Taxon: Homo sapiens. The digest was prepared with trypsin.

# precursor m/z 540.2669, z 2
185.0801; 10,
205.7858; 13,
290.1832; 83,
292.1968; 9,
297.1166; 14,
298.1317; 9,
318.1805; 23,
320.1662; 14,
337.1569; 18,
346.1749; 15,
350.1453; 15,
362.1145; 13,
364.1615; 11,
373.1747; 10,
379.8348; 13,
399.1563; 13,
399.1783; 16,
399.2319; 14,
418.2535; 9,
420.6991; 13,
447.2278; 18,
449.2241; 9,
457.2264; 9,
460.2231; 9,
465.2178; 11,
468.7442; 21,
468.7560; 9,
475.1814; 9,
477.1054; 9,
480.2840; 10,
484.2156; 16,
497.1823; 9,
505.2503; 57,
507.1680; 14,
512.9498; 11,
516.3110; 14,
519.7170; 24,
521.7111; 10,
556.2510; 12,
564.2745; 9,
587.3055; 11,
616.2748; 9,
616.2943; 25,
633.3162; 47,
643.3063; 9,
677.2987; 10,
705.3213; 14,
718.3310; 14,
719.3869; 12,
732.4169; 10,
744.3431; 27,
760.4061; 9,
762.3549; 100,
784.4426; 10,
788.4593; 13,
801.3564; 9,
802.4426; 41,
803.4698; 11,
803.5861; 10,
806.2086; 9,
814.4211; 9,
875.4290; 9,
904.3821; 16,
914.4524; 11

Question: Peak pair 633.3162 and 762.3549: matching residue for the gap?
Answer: The separation is 129.0387, consistent with glutamate (E) at residue mass 129.0426.

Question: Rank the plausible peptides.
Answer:
1. [Carbamidomethyl]-FLEQGIC[Carbamidomethyl]R: 0.85

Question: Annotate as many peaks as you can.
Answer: a2 = 290.1832 | b2 = 318.1805 | y6-NH3++ = 373.1747 | b3 = 447.2278 | y4 = 505.2503 | y5-NH3 = 616.2943 | y5 = 633.3162 | y6-H2O = 744.3431 | y6 = 762.3549 | y7 = 875.4290

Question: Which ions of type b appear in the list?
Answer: b2 and b3.

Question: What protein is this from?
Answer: Probable helicase with zinc finger domain (HELZ, P42694), residues 187 to 194.

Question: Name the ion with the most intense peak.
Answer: m/z 762.3549 is assigned as y6, that is, the last 6 residues (EQGICR), charge 1+.

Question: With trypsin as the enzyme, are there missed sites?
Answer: Missed sites: 0.